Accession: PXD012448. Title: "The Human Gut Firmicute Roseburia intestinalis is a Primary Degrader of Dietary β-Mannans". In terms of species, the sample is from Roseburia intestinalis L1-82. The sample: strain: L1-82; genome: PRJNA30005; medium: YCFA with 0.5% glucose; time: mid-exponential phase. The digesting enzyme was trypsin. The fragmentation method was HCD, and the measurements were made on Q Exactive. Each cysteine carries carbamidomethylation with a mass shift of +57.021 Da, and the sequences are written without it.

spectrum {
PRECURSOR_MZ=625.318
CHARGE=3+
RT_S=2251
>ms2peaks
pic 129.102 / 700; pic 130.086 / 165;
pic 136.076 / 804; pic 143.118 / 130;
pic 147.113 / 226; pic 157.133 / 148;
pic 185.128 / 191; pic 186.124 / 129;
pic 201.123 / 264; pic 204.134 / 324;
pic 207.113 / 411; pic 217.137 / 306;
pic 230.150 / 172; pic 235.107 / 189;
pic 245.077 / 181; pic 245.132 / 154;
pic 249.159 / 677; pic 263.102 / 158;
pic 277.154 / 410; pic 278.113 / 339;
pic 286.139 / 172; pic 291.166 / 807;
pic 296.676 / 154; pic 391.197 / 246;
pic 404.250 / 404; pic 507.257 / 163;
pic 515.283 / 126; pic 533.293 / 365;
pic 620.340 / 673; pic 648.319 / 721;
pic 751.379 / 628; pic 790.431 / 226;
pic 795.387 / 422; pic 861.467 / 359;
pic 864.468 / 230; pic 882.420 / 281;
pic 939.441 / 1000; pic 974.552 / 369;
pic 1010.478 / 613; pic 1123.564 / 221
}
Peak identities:
ion	m/z
y1 +K	147.113
y2 +G	204.134
y3 +S	291.166
y4 +L	404.250
y5 +E	533.293
y6 +D	648.319
y7 +F	795.387
y8 +S	882.420
y9 +G	939.441
y10 +A	1010.478
y11 +L	1123.564
b2 +TK	230.150
b4 +YN	507.257
b5 +I	620.340
b6 +M	751.379
b7 +L	864.468
y1-H2O	129.102
y1-NH3	130.086
y2-H2O	186.124
y5-H2O	515.283
internal-LA-CO	157.133
internal-LA	185.128
internal-LS	201.123
internal-SF-CO	207.113
internal-IM-CO	217.137
internal-SF	235.107
internal-DE	245.077
internal-IM	245.132
internal-FD	263.102
internal-YN	278.113
internal-YNI	391.197
imm(Y)	136.076
Best match: TKYNIMLAGSFDELSGK, 0.99
Modified residues: none | Formula: C83H132N20O27S | Intensity explained: 82% | Backbone bonds with an ion: 14 of 16 | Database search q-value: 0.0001 | Order not fixed by the main ion series: T1-K2, Y3-N4